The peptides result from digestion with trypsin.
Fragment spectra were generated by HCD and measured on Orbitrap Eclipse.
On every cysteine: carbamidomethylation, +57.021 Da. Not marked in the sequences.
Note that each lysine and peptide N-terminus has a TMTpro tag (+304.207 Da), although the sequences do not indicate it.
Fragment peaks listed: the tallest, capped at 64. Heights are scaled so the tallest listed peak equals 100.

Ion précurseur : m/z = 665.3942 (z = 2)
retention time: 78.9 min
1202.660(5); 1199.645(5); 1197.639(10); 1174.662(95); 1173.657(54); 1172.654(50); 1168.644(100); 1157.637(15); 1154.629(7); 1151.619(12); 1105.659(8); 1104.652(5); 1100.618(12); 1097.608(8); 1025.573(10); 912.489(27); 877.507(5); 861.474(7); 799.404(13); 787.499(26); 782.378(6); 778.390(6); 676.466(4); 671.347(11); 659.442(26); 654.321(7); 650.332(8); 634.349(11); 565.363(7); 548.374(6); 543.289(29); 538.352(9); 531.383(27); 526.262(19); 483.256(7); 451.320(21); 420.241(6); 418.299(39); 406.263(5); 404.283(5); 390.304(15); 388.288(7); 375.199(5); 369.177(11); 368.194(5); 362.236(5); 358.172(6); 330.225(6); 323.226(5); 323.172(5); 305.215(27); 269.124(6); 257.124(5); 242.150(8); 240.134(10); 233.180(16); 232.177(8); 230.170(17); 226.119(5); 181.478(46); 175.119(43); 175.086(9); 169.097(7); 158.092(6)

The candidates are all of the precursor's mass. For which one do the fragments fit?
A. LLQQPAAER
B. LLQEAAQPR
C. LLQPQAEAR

Option A, LLQQPAAER. The b and y ions that match come to 10 for A, 7 for B and 8 for C.

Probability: 0.99
Ion assignments: 158.092 = y1-NH3; 175.119 = y1; 240.134 = int(PAA); 305.215 = tag ion; 358.172 = y3-NH3; 368.194 = int(QPAA); 369.177 = int(PAAE); 375.199 = y3; 390.304 = a1; 418.299 = b1; 526.262 = y5-NH3; 531.383 = b2; 543.289 = y5; 654.321 = y6-NH3; 659.442 = b3; 671.347 = y6; 782.378 = y7-NH3; 787.499 = b4; 799.404 = y7; 912.489 = y8